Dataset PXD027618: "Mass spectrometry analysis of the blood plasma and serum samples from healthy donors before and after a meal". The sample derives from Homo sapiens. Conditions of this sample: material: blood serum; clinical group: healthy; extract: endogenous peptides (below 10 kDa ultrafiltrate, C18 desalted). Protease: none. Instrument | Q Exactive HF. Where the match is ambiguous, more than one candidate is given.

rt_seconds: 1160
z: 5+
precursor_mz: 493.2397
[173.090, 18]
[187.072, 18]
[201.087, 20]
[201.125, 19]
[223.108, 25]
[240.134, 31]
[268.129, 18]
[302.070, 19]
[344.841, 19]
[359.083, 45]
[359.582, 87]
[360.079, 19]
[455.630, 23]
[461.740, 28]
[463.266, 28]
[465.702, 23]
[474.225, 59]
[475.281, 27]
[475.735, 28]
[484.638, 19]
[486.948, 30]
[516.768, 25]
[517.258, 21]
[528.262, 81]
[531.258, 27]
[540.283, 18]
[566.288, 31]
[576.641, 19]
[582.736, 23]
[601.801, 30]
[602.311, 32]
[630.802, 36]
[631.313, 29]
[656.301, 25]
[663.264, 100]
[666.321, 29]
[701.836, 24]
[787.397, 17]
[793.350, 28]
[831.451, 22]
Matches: {"KESSSHHPGIAEFPSRGKSSSYS": 0.90}
Elemental formula: C105H160N32O37; Theoretical neutral mass: 2461.1622 Da; Precursor error: -0.0 ppm; Matched intensity: 44%; Backbone bonds with an ion: 10 of 22; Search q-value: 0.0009; Species: Homo sapiens; Residues whose order the peaks leave open: K1-S3, S4-H6, P8-G9, P14-S15, R16-G17, K18-S23
Fragment annotation: y(10)++ (528.262), b(9)++ (474.225), b(12)++ (630.802), b(17)+++ (602.311), b(11)++ (566.288), b(2)-H2O (240.134), y(11)++ (601.801), y(12)++ (666.321), b(12)++ 13C (631.313), b(7) (793.350), b(15)+++ (531.258), b(6) (656.301), y(13)++ (701.836), b(9)-NH3++ (465.702), AE internal (201.087), b(3)++ (173.090), b(15)-H2O++ (787.397)